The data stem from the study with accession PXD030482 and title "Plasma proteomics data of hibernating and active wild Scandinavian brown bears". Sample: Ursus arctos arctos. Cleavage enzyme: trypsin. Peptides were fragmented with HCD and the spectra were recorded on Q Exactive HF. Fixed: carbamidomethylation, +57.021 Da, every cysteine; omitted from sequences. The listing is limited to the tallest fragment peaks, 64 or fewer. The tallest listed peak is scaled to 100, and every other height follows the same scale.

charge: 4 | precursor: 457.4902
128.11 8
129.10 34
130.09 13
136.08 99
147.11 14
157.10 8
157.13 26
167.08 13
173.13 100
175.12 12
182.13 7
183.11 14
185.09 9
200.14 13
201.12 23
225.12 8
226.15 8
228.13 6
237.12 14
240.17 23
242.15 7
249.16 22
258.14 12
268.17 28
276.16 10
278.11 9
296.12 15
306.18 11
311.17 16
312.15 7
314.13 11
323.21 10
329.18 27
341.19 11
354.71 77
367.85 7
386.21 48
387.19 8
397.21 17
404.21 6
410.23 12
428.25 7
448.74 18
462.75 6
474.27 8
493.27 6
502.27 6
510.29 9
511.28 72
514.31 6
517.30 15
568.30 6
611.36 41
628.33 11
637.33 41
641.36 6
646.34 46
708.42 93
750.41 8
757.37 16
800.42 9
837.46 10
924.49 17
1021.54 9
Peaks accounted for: y1 +R = 175.12; y3 +PN = 386.21; y4 +K = 514.31; y5 +P = 611.36; y5^2+ = 306.18; y6 +P = 708.42; y6^2+ = 354.71; y7 +E = 837.46; y8 +S = 924.49; y8^2+ = 462.75; y9 +P = 1021.54; y9^2+ = 511.28; y9^3+ = 341.19; y10^2+ +N = 568.30; b2 +SI = 201.12; b3 +Q = 329.18; b4 +V = 428.25; y7-18^2+ = 410.23; y9-18^2+ = 502.27; b2-18 = 183.11; b3-18 = 311.17; b3-17 = 312.15; a2 = 173.13; int PS-28 = 157.10; int PS-18 = 167.08; int PS = 185.09; int QV-28 = 200.14; int PK = 226.15; int QV = 228.13; int IQ = 242.15; int YN = 278.11; int PSE-18 = 296.12; int PSE = 314.13; int PPK = 323.21; immonium Y = 136.08
Candidate: SIQVTYNPSEPPKPNR (0.99)
Mods: none | Formula: C80H127N23O26 | Intensity explained: 65% | Bonds covered: 12 of 15 | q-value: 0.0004